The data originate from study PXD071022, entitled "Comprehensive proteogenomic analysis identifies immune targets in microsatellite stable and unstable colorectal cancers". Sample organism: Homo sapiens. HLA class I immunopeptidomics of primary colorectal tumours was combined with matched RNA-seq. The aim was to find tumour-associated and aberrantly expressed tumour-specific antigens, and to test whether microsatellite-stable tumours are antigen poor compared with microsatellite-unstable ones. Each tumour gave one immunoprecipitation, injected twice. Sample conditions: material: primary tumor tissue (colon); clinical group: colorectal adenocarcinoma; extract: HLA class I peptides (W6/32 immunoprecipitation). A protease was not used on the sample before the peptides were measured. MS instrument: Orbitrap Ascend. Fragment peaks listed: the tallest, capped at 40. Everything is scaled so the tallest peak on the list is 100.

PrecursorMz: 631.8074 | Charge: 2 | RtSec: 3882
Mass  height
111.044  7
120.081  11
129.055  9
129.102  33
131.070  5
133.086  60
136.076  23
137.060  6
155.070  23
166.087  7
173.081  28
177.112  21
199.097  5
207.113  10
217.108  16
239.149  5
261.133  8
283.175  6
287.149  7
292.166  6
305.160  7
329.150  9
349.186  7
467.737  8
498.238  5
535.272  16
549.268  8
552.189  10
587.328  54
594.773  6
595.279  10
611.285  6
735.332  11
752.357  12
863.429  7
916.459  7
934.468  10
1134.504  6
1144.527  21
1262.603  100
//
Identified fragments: 166.09 -> y1, 329.15 -> y2, 1134.50 -> y9, 292.17 -> b2, 735.33 -> b6, 863.43 -> b7, 934.47 -> b8, 467.74 -> b8(2+), 549.27 -> b9(2+), 916.46 -> b8-H2O, 1262.60 -> parent, 120.08 -> Imm-F, 136.08 -> Imm-Y
Peptide: KYDDNVKAYF
Chance of being right: 99%
Formula: C59H83N13O18; Matched intensity: 35%; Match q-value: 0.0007; Source protein: AH receptor-interacting protein (AIP, O00170); Protein's organism: Homo sapiens; Precursor neutral mass: 1261.600 Da